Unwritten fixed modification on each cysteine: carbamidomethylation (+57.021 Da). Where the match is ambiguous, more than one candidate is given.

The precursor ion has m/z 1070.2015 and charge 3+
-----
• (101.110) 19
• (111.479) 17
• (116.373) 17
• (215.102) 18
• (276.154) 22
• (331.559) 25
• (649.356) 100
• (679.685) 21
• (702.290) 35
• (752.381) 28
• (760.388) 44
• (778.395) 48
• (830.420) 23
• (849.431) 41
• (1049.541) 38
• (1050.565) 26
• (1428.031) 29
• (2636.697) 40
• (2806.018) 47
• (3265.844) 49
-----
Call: TQDEEVGDGTTSVIILAGEMLTVAEPYLEK
Probability correct: 0.60
Alternatives: none of these (0.40)
Precursor neutral mass: 3207.583 Da
Annotated peaks: 649.356 y5, 778.395 y6, 760.388 y6-H2O, 849.431 y7, 1049.541 y9, 702.290 b6, 276.154 y2

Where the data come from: Organism: Acanthamoeba castellanii str. Neff. Cysts bead-beaten, cyst walls purified on Percoll gradient and membrane filtration, reduced, alkylated, trypsin or chymotrypsin digestion; C18 nanoUPLC, 2-40% ACN gradient 40 or 90 min, Q Exactive or Q Exactive HF, data-dependent. The sample: strain: Neff; material: purified mature cyst walls. Protease for the digest: trypsin.